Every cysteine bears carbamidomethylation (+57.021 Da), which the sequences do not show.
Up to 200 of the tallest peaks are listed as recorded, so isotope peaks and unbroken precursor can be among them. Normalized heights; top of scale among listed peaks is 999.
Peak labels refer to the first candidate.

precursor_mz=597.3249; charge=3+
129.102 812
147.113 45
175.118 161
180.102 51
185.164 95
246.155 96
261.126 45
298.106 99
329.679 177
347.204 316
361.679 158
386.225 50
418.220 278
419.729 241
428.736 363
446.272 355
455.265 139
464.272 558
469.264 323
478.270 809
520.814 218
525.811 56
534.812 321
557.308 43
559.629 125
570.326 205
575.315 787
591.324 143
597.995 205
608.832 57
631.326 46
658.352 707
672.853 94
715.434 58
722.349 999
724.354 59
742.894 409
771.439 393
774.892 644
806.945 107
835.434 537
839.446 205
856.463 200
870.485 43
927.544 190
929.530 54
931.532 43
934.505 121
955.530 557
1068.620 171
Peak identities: 175.118: y1, 246.155: y2, 347.204: y3, 446.272: y4, 575.315: y5, 722.349: y6, 361.679: y6^2, 835.434: y7, 418.220: y7^2, 934.505: y8, 774.892: y14^2, 559.629: y15^3, 856.463: b8, 428.736: b8^2, 955.530: b9, 478.270: b9^2, 1068.620: b10, 534.812: b10^2, 672.853: b12^2, 557.308: y5-H2O, 658.352: y6-CH4SO, 329.679: y6-CH4SO^2, 771.439: y7-CH4SO, 742.894: y14-CH4SO^2, 839.446: b8-NH3, 419.729: b8-H2O^2, 469.264: b9-H2O^2, 525.811: b10-H2O^2, 591.324: precursor-H2O^3, 261.126: IM[Oxidation] internal
Leading candidate: LKGRDQGTVIM[Oxidation]EVTAR
Estimated confidence: confident
PTMs: oxidation on M11
Elemental formula: C74H132N24O25S
Theoretical neutral mass: 1788.9516 Da
Matched intensity: 76%
Cleavages seen: 10 of 15
Observed mass: 1788.953 Da
Residues the ladder does not order: G3-T8

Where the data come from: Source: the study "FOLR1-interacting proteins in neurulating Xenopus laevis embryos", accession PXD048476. Organism of origin: Xenopus laevis. The study asks how folate receptor 1 (FOLR1) acts during neural tube formation beyond its role in folate transport. FOLR1 was immunoprecipitated from lysates of neurulating Xenopus laevis embryos, and the co-precipitated proteins were identified by LC-MS/MS. Control immunoprecipitations used anti-GFP antibody or normal rabbit IgG. Digestion was done with trypsin. What were the spectra measured on? Q Exactive.